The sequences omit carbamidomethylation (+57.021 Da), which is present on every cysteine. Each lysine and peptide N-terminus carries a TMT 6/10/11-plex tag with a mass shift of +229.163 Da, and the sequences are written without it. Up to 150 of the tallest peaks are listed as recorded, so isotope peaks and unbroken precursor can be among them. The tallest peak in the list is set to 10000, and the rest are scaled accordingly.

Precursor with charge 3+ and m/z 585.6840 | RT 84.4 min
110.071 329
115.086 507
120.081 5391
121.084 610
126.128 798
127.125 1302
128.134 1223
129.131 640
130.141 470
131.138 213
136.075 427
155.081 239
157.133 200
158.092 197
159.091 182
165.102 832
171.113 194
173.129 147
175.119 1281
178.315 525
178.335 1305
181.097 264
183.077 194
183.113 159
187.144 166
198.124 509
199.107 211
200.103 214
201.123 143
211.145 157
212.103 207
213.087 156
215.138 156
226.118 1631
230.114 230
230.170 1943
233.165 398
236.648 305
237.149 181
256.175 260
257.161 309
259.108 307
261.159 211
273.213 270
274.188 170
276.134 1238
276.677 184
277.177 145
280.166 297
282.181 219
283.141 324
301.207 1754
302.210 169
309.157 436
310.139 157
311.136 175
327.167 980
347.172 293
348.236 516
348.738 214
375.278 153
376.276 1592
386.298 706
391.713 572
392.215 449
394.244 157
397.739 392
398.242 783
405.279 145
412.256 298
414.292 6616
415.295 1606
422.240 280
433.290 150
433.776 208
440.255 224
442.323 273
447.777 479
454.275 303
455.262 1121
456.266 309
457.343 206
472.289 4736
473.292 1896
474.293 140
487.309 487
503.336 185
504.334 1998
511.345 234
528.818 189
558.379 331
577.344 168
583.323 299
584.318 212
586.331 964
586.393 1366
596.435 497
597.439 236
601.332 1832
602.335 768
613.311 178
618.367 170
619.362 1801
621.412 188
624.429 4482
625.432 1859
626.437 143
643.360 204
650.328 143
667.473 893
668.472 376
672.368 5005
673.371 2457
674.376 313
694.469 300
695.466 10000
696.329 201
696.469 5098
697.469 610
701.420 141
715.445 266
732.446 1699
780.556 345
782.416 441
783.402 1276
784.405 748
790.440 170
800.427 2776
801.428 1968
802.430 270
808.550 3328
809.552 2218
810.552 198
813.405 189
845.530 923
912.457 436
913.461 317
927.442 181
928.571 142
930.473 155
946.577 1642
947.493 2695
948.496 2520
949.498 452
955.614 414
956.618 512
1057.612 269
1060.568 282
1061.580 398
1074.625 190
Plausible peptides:
  AIPLAIFQAEPTVR: confident
Molecular formula: C79[13C]4H136N19[15N]O21; Theoretical neutral mass: 1754.0293 Da; Mass error: +0.5 ppm; Source protein: DNA polymerase epsilon catalytic subunit A (POLE, Q07864); Position in protein: 1093-1106; Residues whose order the peaks leave open: P11-T12
Peak identities:
| m/z | ion |
|---|---|
| 695.466 | b5 |
| 414.292 | b2 |
| 120.081 | Imm-F |
| 696.469 | b5+i |
| 672.368 | y6 |
| 472.289 | y4 |
| 624.429 | b4 |
| 808.550 | b6 |
| 800.427 | y7 |
| 947.493 | y8 |
| 948.496 | y8+i |
| 673.371 | y6+i |
| 809.552 | b6+i |
| 801.428 | y7+i |
| 230.170 | cleaved tag |
| 473.292 | y4+i |
| 625.432 | b4+i |
| 601.332 | y5 |
| 301.207 | b1 |
| 415.295 | b2+i |
| 127.125 | reporter |
| 175.119 | y1 |
| 783.402 | y7-NH3 |
| 276.134 | int. FQ |
| 128.134 | reporter |
| 455.262 | y4-NH3 |
| 667.473 | a5 |
| 126.128 | reporter |
| 602.335 | y5+i |
| 784.405 | y7-NH3+i |
| 386.298 | a2 |
| 129.131 | reporter |
| 697.469 | b5+2i |
| 121.084 | Imm-F+i |
| 391.713 | y7-H2O^2 |
| 596.435 | a4 |
| 130.141 | reporter |
| 949.498 | y8+2i |
| 392.215 | y7-H2O^2+i |
| 782.416 | y7-H2O |
| 955.614 | b7 |
| 233.165 | int. IF-CO |
| 668.472 | a5+i |
| 780.556 | a6 |
| 674.376 | y6+2i |
| 257.161 | y2-NH3 |
| 456.266 | y4-NH3+i |
| 236.648 | y4^2 |
| 454.275 | y4-H2O |
| 583.323 | y5-H2O |
| 347.172 | int. FQA |
| 273.213 | a1 |
| 802.430 | y7+2i |
| 181.097 | int. PT-H2O |
| 256.175 | y2-H2O |
| 597.439 | a4+i |
| 511.345 | b3 |
| 282.181 | int. PLA |
| 200.103 | int. QA |
| 131.138 | reporter |
| 199.107 | int. PT |
| 261.159 | int. IF |
| 810.552 | b6+2i |
| 158.092 | y1-NH3 |
| 171.113 | int. PT-CO |
| 237.149 | y4^2+i |
| 274.188 | y2 |
| 302.210 | b1+i |
| 183.113 | int. TV-H2O |
| 211.145 | int. IP |
| 930.473 | y8-NH3 |
| 173.129 | int. TV-CO |
| 626.437 | b4+2i |
| 201.123 | int. TV |
| 474.293 | y4+2i |

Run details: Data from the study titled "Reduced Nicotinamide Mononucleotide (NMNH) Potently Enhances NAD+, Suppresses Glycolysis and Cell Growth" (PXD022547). Sample: Homo sapiens. Sample details: material: cultured cells. Protein cleavage by trypsin. How were the spectra acquired? On Orbitrap Fusion Lumos, using HCD.